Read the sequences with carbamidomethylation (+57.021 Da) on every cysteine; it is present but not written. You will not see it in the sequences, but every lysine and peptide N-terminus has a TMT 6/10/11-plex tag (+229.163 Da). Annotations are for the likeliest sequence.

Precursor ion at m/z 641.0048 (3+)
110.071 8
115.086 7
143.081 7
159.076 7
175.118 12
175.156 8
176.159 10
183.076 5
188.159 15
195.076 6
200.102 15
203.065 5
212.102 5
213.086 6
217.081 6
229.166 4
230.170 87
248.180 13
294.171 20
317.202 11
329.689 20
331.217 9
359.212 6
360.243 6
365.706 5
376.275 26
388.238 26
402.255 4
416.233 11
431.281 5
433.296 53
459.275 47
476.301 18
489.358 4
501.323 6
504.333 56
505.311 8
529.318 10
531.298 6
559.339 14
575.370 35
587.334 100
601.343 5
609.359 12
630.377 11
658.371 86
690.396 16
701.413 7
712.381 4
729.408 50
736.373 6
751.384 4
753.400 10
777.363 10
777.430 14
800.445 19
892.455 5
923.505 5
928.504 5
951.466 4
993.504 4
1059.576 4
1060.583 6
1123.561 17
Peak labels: y1 (376.275); y2 (433.296); y3 (504.333); y4 (575.370); y5 (690.396); y6 (777.430); y7 (892.455); y8 (993.504); b1 (317.202); b2 (388.238); b3 (459.275); b4 (587.334); b5 (658.371); b6 (729.408); b7 (800.445); b8 (928.504); b6-NH3 (712.381); a2 (360.243); a3 (431.281); a4 (559.339); a5 (630.377); a6 (701.413); int AA-CO (115.086); int AA (143.081); int AQ (200.102); int N(deam)S (203.065); int TN(deam) (217.081); tag ion (230.170)
Peptide call: SAAQAAAQTN(deam)SN(deam)AAGK
Confidence in the match: 0.99
Matched intensity: 70%
Cleavages seen: 15 of 15
Protein match: SERPINE1 mRNA-binding protein 1 (SERBP1, Q8NC51)
Location: 53-68
Organism: Homo sapiens
Observed mass: 1919.993 Da
Order taken from the database: none

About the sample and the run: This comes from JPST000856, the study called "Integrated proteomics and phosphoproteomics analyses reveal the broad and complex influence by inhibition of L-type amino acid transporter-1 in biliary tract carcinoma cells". Organism(s): Homo sapiens. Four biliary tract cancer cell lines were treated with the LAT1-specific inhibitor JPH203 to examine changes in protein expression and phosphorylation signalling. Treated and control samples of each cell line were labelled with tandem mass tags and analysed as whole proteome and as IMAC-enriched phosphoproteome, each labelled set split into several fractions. Digestion was done with trypsin. Source instrument: Q Exactive.